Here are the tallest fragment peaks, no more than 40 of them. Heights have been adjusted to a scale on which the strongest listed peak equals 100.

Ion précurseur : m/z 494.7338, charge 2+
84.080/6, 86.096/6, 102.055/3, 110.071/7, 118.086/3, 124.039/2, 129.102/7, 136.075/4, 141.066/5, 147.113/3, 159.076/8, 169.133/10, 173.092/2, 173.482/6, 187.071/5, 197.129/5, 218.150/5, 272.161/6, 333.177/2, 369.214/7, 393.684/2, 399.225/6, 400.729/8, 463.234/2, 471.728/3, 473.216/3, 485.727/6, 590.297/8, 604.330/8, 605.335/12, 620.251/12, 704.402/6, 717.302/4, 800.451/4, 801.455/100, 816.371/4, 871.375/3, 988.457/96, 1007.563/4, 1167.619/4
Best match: ATYHM[Oxidation]PPGV [0.99]
Explained intensity: 39%; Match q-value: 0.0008; Observed mass: 987.453 Da; Order not fixed by the main ion series: A1-T2, Y3-H4, P7-G8
Ions assigned:
988.457 precursor
620.251 b(5)
369.214 y(4)
110.071 immonium H
485.727 precursor-H2O++
272.161 y(3)
717.302 b(6)
816.371 y(7)
136.075 immonium Y
871.375 b(8)
473.216 b(4)
118.086 y(1)
173.092 b(2)

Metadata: Species: Homo sapiens. Sample details: run type: fraction series; strain: SK-N-MC expressing HLA-A*02:01; material: cells; health: Ewing sarcoma; treatment: untreated; extract: HLA class I peptides (bb7.2 immunoprecipitation); fraction: 6. The peptides went into the measurement without being digested by a protease. The spectra were recorded on Orbitrap Fusion.